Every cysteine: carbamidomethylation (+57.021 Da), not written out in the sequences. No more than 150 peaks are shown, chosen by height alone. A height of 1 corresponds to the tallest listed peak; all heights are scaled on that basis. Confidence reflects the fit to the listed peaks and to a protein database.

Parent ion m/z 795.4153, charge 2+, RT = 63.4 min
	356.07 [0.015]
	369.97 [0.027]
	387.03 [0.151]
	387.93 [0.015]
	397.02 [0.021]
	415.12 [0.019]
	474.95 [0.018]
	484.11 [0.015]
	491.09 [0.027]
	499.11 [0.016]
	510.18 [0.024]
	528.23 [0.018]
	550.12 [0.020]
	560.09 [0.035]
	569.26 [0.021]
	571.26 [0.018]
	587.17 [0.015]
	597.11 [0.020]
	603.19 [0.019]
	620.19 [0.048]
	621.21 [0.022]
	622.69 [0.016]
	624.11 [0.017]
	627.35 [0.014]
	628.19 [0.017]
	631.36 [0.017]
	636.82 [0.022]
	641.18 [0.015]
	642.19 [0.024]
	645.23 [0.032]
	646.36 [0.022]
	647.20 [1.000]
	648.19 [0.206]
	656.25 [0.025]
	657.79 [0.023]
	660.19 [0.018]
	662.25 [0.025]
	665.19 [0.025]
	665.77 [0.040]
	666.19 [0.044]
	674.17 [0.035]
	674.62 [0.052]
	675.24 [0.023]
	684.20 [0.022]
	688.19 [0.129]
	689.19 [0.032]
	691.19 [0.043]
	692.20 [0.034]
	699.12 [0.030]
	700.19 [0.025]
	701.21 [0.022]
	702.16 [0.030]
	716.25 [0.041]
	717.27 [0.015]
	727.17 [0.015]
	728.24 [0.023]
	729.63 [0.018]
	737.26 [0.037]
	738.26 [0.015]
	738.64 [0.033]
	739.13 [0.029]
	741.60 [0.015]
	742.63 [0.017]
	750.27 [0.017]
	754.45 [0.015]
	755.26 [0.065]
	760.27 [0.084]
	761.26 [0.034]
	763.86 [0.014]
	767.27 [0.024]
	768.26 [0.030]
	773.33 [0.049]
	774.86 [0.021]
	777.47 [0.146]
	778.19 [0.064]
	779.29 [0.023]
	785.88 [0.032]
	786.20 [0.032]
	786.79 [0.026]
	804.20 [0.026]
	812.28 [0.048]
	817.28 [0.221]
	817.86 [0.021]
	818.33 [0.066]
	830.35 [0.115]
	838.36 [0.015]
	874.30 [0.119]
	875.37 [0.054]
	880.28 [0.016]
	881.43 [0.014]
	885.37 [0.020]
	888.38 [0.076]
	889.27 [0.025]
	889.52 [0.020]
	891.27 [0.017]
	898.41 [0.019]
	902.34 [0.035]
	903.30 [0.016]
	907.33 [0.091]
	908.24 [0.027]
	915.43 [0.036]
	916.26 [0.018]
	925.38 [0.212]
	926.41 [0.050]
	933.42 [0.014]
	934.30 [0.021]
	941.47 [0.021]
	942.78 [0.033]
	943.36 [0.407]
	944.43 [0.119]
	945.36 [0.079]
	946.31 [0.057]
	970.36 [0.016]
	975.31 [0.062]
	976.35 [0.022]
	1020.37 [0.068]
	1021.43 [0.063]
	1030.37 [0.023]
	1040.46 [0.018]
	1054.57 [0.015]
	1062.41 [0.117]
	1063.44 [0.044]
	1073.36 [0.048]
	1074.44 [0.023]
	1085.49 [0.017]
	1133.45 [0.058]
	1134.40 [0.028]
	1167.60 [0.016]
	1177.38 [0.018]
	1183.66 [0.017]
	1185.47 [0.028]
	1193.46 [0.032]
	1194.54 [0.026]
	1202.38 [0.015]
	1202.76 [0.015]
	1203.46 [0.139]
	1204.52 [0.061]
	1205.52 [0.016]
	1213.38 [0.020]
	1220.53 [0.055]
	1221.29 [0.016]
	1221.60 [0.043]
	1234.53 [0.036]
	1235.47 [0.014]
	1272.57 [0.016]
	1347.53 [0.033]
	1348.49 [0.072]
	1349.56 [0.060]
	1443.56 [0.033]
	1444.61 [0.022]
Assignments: 387.03: y3 | 387.93: y3+i | 510.18: b5-H2O | 550.12: y4 | 597.11: b6-H2O | 647.20: y5 | 648.19: y5+i | 684.20: b7-H2O | 702.16: b7 | 755.26: b8-H2O | 760.27: y6 | 761.26: y6+i | 773.33: b8 | 812.28: b9-H2O | 817.28: y7 | 830.35: b9 | 888.38: y8 | 889.27: y8+i | 915.43: a10 | 925.38: b10-H2O | 926.41: b10-H2O+i | 943.36: b10 | 944.43: b10+i | 975.31: y9 | 976.35: y9+i | 1062.41: y10 | 1063.44: y10+i | 1133.45: y11 | 1134.40: y11+i | 1185.47: b12-H2O | 1203.46: b12 | 1204.52: b12+i | 1234.53: y12 | 1235.47: y12+i | 1347.53: y13
ID: IEITASSAGIPYPDR (90%)
Molecular formula: C70H112N18O24
Calculated monoisotopic mass: 1588.8097 Da
Explained intensity: 51%
Bonds covered: 11 of 14

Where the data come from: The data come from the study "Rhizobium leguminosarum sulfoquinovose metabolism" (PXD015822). Source species: Rhizobium cf. leguminosarum. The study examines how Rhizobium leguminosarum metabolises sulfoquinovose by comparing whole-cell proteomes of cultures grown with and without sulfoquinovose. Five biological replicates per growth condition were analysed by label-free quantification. Sample conditions: material: whole cell lysate; treatment: sulfoquinovose. Proteolysis was carried out with trypsin. MS instrument: LTQ Orbitrap Elite | fragmentation: CID. Expect fragment mass errors of up to 0.5 m/z.